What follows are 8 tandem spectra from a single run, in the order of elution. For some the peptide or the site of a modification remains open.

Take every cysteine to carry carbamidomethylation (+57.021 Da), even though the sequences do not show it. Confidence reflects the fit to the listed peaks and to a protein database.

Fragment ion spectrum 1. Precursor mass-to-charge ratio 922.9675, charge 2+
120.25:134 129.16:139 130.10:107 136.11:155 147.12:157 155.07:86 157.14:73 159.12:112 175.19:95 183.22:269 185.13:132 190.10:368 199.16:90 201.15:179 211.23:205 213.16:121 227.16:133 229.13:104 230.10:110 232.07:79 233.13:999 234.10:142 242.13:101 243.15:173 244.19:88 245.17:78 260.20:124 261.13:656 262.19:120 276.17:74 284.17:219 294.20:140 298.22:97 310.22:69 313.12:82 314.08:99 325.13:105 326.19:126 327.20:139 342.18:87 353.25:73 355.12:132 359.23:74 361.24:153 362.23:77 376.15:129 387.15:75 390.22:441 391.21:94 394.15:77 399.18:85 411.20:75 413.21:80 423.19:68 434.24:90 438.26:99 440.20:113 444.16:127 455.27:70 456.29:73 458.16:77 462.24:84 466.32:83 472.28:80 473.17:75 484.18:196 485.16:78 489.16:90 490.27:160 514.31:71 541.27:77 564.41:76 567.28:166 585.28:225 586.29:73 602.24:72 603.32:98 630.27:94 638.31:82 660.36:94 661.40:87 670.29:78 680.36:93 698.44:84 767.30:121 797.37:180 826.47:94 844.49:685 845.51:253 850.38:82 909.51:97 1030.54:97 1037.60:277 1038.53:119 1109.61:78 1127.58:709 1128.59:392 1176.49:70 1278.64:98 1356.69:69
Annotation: 129.16 [y(1)-H2O], 147.12 [y(1)], 233.13 [a(2)], 242.13 [y(2)-H2O], 243.15 [b(2)-H2O or y(2)-NH3], 260.20 [y(2)], 261.13 [b(2)], 361.24 [y(3)], 390.22 [b(3)], 391.21 [b(3)+i], 423.19 [y(8)^2], 472.28 [y(4)-H2O or b(4)-NH3], 489.16 [b(4)], 490.27 [y(4)], 564.41 [y(11)^2], 585.28 [b(5)-H2O], 603.32 [b(5) or y(5)], 660.36 [y(6)], 797.37 [b(7)-H2O], 826.47 [y(8)-H2O], 844.49 [y(8)], 845.51 [y(8)+i], 1030.54 [y(10)], 1109.61 [y(11)-H2O], 1127.58 [y(11)], 1128.59 [y(11)+i], 1356.69 [y(13)]
First choice: FLEVNDPGEPSGLETLK (0.99)
Error: +0.0 ppm | Protein: Sulfotransferase 1A3 (SULT1A3, P0DMM9) | Residues: 81-97

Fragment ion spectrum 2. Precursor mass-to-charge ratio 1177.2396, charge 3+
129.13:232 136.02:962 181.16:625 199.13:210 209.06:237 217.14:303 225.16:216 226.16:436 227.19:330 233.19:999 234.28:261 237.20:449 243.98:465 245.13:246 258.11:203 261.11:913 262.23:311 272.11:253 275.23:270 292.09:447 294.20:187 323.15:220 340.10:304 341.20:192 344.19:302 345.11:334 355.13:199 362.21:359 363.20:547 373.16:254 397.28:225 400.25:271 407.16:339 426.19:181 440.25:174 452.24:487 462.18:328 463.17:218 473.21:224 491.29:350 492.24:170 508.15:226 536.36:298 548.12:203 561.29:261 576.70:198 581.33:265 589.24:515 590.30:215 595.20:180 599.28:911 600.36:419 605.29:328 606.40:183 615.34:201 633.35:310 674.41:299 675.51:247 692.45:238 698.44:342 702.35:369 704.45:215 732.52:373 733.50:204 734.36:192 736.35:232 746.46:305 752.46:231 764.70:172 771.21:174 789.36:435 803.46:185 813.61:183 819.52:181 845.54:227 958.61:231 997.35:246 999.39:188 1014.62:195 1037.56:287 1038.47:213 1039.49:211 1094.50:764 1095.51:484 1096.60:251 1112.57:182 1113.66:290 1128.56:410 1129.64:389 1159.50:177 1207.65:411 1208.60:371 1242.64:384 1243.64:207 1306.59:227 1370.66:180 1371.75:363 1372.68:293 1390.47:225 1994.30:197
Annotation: 129.13 [y(1)-H2O], 136.02 [imm. Y], 258.11 [y(2)-H2O], 292.09 [b(2)], 363.20 [y(3)], 407.16 [b(3)], 462.18 [y(4)], 508.15 [a(4)], 581.33 [y(5)-H2O], 599.28 [y(5)], 600.36 [y(5)+i], 698.44 [y(6)], 819.52 [b(14)^2], 1037.56 [y(9)], 1038.47 [y(9)+i], 1094.50 [y(10)], 1095.51 [y(10)+i], 1128.56 [b(30)^3], 1207.65 [y(11)], 1208.60 [y(11)+i], 1306.59 [y(12)]
First choice: YQDEDTPPQEHISPQITNEVIGPELVHVSEK with an M+1 precursor (0.85)
Protein: Disks large homolog 1 (DLG1, Q12959) | Residues: 110-140

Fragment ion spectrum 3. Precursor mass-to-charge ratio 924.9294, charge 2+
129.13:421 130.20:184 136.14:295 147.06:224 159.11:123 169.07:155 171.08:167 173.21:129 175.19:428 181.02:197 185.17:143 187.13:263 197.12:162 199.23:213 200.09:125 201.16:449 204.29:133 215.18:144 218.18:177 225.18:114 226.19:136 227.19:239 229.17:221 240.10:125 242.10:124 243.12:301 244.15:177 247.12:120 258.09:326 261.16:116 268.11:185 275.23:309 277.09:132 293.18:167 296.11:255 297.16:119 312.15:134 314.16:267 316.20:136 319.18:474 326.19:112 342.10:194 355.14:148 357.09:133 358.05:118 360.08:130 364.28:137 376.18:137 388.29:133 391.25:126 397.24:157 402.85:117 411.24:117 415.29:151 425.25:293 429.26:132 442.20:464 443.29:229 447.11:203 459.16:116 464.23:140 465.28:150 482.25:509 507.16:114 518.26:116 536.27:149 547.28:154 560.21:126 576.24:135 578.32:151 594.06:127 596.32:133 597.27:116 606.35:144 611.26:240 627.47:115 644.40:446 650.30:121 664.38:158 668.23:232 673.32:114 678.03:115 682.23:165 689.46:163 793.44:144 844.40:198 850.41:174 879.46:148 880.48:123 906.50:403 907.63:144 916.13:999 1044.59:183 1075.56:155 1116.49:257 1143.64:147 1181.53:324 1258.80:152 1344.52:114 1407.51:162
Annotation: -
First choice: no confident match

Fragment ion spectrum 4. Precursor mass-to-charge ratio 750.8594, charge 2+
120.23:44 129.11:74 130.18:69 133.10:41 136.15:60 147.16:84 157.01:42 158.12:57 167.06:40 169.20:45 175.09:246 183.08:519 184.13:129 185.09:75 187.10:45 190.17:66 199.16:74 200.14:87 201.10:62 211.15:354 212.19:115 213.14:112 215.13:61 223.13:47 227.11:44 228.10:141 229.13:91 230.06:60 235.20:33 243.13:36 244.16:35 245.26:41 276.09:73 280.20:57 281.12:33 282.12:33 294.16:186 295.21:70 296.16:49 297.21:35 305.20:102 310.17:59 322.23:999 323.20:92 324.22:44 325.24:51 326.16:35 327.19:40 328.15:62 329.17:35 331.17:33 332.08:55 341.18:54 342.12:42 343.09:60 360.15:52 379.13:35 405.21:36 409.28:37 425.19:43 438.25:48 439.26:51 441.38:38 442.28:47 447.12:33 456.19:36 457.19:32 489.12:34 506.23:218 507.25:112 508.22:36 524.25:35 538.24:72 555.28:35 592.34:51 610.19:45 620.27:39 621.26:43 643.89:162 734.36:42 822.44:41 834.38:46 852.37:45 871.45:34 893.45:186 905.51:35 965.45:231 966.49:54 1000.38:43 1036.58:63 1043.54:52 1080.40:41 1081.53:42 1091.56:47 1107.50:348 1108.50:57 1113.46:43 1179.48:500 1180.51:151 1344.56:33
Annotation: 158.12 [y(1)-NH3], 175.09 [y(1)], 187.10 [a(2)], 215.13 [b(2)], 305.20 [y(2)-NH3], 310.17 [b(3)-H2O], 322.23 [y(2)], 328.15 [b(3)], 441.38 [b(4)], 592.34 [b(5)], 643.89 [y(10)^2], 834.38 [b(7)], 1179.48 [b(10)], 1180.51 [b(10)+i]
First choice: VDIIENQVMDFR and a sodium ion in place of a proton (+21.982 Da), position not fixed by the fragments (0.90)
Protein: Glutathione S-transferase Mu 3 (GSTM3, P21266) | Residues: 101-112

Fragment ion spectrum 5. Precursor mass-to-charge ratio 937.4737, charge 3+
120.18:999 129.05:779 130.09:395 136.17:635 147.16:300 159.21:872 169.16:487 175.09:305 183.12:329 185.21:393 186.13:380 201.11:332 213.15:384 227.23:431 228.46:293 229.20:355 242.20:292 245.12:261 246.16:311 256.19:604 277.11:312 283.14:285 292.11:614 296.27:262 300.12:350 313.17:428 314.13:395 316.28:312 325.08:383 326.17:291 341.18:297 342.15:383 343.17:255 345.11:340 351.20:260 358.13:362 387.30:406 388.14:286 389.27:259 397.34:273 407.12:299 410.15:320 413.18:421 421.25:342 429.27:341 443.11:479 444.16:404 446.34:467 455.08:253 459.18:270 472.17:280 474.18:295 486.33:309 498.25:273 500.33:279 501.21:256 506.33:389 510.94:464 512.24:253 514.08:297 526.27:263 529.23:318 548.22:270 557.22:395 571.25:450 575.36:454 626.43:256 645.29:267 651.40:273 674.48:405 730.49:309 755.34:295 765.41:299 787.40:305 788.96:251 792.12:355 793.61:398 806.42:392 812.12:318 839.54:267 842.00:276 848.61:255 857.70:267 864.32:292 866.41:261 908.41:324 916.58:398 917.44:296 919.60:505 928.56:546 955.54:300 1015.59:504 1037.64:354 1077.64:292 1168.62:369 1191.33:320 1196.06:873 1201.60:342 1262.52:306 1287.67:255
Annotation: 120.18 [imm. F], 147.16 [y(1)], 292.11 [b(3)], 421.25 [b(4)], 446.34 [y(4)], 500.33 [b(5)-H2O], 575.36 [y(5)], 674.48 [y(6)], 765.41 [y(21)^3], 787.40 [y(7)], 806.42 [b(15)^2], 842.00 [b(16)^2], 916.58 [y(8)], 1015.59 [y(9)], 1196.06 [y(22)^2]
First choice: SGFEPASLKEEVGEEAIVELVENGKK with a sodium ion in place of a proton (+21.982 Da) (unlocalised) (0.90)
Protein: Myosin-9 (MYH9, P35579) | Residues: 39-64

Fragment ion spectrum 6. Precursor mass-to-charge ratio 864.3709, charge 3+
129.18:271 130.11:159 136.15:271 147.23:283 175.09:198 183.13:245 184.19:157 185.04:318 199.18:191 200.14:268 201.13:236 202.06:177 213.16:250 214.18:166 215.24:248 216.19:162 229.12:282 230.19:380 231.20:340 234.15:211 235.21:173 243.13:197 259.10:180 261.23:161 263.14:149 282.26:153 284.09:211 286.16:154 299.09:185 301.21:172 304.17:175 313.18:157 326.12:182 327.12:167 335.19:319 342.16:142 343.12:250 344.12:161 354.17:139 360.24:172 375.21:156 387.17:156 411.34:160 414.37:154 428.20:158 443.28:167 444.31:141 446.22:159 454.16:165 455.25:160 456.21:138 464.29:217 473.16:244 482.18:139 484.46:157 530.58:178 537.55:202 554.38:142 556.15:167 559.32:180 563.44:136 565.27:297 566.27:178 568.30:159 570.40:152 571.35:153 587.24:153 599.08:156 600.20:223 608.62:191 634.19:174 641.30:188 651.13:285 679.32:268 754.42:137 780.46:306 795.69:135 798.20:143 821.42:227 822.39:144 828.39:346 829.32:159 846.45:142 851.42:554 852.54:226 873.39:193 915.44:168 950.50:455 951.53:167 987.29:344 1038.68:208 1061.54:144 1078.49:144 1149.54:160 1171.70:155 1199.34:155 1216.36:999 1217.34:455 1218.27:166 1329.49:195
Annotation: 147.23 [y(1)], 230.19 [b(2)], 234.15 [y(2)], 335.19 [y(3)], 446.22 [y(4)-H2O], 464.29 [y(4)], 565.27 [y(5)], 634.19 [b(6)], 679.32 [y(6)], 780.46 [y(7)], 821.42 [b(15)^2], 851.42 [y(8)], 852.54 [y(8)+i], 950.50 [y(9)], 951.53 [y(9)+i], 987.29 [b(9)], 1061.54 [y(10)-NH3], 1078.49 [y(10)], 1149.54 [y(11)], 1199.34 [b(11)-NH3], 1216.36 [b(11)], 1217.34 [b(11)+i], 1329.49 [b(12)]
First choice: NDDDSSEAMNDILAQVATNTETSK plus a sodium ion in place of a proton (+21.982 Da), site not determined (0.90)
Protein: AP-1 complex subunit gamma-1 (AP1G1, O43747) | Residues: 259-282

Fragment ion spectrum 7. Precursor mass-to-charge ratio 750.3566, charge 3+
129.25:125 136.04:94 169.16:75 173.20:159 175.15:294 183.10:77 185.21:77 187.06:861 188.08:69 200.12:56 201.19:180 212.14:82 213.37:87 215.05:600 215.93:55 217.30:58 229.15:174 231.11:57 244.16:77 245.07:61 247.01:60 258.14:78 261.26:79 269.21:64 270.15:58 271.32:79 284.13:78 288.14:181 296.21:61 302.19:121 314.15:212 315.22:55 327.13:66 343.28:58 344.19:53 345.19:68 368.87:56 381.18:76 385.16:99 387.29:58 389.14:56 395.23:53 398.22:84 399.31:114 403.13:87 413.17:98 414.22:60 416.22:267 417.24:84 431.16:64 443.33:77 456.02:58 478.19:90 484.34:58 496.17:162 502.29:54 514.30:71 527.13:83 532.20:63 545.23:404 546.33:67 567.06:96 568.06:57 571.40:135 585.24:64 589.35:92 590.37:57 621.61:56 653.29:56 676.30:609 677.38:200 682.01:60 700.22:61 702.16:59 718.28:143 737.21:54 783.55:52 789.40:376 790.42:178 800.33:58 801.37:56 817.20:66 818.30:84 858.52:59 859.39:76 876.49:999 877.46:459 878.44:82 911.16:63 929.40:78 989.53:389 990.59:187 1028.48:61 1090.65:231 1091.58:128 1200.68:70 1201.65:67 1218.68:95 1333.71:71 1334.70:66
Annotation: 175.15 [y(1)], 187.06 [a(2)], 215.05 [b(2)], 288.14 [y(2)], 296.21 [b(3)-H2O], 314.15 [b(3)], 395.23 [y(6)^2], 398.22 [y(3)-H2O], 399.31 [y(3)-NH3], 416.22 [y(3)], 417.24 [y(3)+i], 443.33 [b(4)], 545.23 [y(4)], 546.33 [y(4)+i], 571.40 [b(11)-H2O^2], 676.30 [y(5)], 677.38 [y(5)+i], 789.40 [y(6)], 790.42 [y(6)+i], 818.30 [y(14)^2], 858.52 [y(7)-H2O], 859.39 [y(7)-NH3], 876.49 [y(7)], 877.46 [y(7)+i], 989.53 [y(8)], 990.59 [y(8)+i], 1090.65 [y(9)], 1091.58 [y(9)+i], 1218.68 [y(10)], 1333.71 [y(11)], 1334.70 [y(11)+i]
First choice: DVVEN[Deamidated]GETADQTLSLMEQLR (0.98)
Error: -2.2 ppm | Protein: Glutamine--tRNA ligase (QARS1, P47897) | Residues: 206-225

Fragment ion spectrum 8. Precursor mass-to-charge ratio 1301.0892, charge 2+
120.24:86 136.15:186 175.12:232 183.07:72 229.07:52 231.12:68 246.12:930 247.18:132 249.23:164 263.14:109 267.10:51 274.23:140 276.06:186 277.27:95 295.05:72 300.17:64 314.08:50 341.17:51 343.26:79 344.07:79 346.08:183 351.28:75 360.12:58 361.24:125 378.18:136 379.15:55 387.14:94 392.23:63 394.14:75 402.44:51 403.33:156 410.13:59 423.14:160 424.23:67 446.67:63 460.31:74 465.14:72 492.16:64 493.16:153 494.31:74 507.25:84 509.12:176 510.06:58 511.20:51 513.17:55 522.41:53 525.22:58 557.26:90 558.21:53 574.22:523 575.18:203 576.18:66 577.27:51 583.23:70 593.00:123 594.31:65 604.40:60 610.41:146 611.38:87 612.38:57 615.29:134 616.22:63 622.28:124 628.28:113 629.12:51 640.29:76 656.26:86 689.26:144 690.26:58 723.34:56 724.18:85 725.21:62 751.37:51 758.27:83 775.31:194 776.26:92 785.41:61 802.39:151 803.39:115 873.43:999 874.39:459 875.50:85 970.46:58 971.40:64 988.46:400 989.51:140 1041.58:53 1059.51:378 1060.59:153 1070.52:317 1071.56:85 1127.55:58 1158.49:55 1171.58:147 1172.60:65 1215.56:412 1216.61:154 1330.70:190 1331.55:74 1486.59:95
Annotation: 136.15 [imm. Y], 175.12 [y(1)], 229.07 [y(2)-NH3], 246.12 [y(2)], 249.23 [a(2)], 343.26 [y(3)-H2O], 361.24 [y(3)], 392.23 [b(3)], 460.31 [y(4)], 507.25 [b(4)], 557.26 [y(5)-NH3], 574.22 [y(5)], 575.18 [y(5)+i], 594.31 [a(5)], 622.28 [b(5)], 689.26 [y(6)], 690.26 [y(6)+i], 751.37 [b(6)-H2O], 785.41 [y(7)-NH3], 802.39 [y(7)], 873.43 [y(8)], 874.39 [y(8)+i], 970.46 [y(9)-H2O], 971.40 [y(9)-NH3], 988.46 [y(9)], 989.51 [y(9)+i], 1041.58 [y(10)-H2O], 1059.51 [y(10)], 1060.59 [y(10)+i], 1215.56 [y(12)], 1216.61 [y(12)+i], 1330.70 [y(13)], 1331.55 [y(13)+i]
First choice: IYDDDFFQNLDGVAN[Deamidated]ALDNVDAR (0.85)
Error: -1.1 ppm | Protein: Ubiquitin-like modifier-activating enzyme 1 (UBA1, P22314) | Residues: 559-581

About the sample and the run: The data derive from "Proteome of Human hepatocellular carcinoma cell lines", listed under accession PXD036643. Material from Homo sapiens was analysed. Sample conditions: run type: fraction series; strain: HCCLM3; material: cultured cells; health: hepatocellular carcinoma; medium: DMEM with 10% fetal bovine serum; extract: whole-cell lysate tryptic peptides, high-pH reversed-phase fractionated; fraction: 3. Proteins were subjected to digestion with trypsin. Precursors were fragmented using HCD; instrument: Q Exactive HF. The fragment scans are low resolution (about ±0.5 m/z).